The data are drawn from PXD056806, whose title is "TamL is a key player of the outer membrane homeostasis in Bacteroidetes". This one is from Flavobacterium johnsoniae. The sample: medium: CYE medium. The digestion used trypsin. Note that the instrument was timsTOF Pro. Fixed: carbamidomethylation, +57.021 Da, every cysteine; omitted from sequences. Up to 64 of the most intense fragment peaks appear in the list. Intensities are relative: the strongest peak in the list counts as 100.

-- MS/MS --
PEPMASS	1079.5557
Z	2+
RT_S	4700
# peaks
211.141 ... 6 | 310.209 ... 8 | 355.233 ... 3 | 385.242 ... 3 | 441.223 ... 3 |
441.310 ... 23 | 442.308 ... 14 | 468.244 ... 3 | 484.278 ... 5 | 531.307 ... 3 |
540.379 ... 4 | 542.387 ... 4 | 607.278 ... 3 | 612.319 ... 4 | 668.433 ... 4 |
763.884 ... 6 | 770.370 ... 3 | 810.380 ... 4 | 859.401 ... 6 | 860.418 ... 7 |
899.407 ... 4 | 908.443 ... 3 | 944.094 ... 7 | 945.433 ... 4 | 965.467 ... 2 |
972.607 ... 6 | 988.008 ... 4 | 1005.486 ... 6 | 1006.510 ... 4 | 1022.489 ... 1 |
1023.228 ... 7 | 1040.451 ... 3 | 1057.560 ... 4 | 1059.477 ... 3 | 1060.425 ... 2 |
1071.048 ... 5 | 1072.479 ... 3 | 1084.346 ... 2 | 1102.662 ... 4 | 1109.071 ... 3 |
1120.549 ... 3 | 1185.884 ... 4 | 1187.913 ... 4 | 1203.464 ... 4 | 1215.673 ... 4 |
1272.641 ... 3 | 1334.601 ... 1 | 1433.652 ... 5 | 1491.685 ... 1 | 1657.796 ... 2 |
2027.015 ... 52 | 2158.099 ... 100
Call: ALGIESNEEDEFRQVPLVL
P(correct): 90%
PTMs: none | Theoretical neutral mass: 2157.0954 Da | Backbone bonds with an ion: 8 of 18 | Protein match: Methionine aminopeptidase (map, A0A1M5FWJ4) | Taxon: Flavobacterium johnsoniae | Precursor neutral mass: 2157.097 Da | Residues the ladder does not order: A1-I4, S6-E9, D10-F12, P16-V18
What each peak is: 441.310 y4; 540.379 y5; 668.433 y6; 1215.673 y10; 355.233 b4; 484.278 b5; 1334.601 b12; 859.401 b15(2+); 2027.015 b18; 1657.796 y14-NH3; 1040.451 b10-H2O; 899.407 b16-NH3(2+); 1005.486 b18-NH3(2+); 1071.048 prec-NH3(2+); 2158.099 prec; 531.307 int(FRQV)